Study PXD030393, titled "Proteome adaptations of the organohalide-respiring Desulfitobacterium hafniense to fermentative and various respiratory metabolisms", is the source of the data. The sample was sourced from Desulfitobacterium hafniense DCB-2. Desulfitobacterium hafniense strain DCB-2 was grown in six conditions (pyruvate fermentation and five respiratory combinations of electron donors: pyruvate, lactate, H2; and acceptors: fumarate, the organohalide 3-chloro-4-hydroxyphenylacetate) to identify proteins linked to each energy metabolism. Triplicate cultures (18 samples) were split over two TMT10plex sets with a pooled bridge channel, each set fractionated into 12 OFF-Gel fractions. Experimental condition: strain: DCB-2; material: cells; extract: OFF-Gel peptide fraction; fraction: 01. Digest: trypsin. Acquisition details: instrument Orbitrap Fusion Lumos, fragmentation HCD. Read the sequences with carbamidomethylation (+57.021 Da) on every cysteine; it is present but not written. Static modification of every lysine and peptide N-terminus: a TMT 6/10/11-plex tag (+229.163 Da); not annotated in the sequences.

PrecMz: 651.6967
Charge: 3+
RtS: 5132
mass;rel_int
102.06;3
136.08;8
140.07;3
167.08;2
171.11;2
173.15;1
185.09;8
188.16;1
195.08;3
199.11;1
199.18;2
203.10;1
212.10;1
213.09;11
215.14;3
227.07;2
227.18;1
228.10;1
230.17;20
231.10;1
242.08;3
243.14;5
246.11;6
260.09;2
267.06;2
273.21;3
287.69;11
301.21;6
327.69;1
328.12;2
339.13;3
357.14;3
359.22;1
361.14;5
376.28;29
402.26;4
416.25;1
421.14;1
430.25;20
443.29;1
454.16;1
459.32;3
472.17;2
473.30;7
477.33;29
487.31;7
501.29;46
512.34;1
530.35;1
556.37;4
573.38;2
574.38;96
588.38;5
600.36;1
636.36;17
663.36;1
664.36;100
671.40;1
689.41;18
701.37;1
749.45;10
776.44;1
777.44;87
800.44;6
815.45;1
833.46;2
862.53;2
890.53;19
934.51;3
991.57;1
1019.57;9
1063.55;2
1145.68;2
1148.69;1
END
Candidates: unknown